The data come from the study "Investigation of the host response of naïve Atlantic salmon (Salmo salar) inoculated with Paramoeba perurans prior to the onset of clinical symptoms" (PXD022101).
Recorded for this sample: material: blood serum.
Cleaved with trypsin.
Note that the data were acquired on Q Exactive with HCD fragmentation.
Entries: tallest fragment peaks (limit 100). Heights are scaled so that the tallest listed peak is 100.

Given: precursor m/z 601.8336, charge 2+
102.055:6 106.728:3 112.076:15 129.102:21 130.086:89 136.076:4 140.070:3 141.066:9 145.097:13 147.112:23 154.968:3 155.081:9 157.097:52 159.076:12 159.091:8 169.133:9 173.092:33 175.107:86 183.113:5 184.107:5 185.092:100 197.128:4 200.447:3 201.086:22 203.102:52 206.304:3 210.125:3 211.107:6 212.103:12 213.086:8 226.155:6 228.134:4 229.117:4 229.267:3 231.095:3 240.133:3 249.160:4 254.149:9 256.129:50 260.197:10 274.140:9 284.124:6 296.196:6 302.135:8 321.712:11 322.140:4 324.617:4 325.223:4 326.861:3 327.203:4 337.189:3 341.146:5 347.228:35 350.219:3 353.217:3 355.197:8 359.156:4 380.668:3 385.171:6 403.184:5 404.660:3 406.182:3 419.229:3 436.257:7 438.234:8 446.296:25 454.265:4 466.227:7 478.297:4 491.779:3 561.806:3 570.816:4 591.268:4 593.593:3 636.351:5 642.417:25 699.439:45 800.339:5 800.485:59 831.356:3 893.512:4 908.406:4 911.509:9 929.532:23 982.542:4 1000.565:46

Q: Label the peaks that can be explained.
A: 102.055 imm. E; 129.102 y1-H2O; 130.086 y1-NH3; 141.066 int. TG-H2O; 145.097 int. TA-CO; 147.112 y1; 155.081 int. GP; 159.076 int. TG; 169.133 int. PV-CO; 173.092 int. TA; 175.107 a2; 185.092 b2-H2O; 197.128 int. PV; 201.086 int. AE; 203.102 b2; 213.086 int. ET-H2O; 231.095 int. ET; 254.149 int. GPV; 256.129 b3-H2O; 260.197 y2; 274.140 b3; 284.124 int. TAE-H2O; 296.196 int. PVV; 302.135 int. TAE; 321.712 y6^2; 347.228 y3; 350.219 y7^2; 353.217 int. GPVV; 355.197 int. TGPV; 359.156 int. AETG; 385.171 b4-H2O; 403.184 b4; 446.296 y4; 491.779 y10-H2O^2; 642.417 y6; 699.439 y7; 800.485 y8; 929.532 y9; 1000.565 y10

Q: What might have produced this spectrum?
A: TTAETGPVVSLK (very strong)

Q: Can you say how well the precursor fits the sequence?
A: Theoretical m/z 601.8350; mass error -2.3 ppm.